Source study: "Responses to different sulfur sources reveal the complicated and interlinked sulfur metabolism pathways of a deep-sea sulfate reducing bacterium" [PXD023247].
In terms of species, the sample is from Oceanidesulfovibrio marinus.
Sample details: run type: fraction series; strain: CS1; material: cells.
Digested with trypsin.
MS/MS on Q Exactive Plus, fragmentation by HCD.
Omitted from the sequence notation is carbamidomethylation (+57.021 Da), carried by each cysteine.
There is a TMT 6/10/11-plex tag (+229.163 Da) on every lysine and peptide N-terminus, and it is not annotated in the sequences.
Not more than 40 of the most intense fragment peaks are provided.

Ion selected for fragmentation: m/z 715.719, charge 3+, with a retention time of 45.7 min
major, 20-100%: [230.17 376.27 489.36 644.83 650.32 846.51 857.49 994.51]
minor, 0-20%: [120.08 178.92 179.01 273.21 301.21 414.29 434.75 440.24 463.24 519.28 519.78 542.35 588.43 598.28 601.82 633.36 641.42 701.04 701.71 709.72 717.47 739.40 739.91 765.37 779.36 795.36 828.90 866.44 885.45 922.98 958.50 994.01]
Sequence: no confident match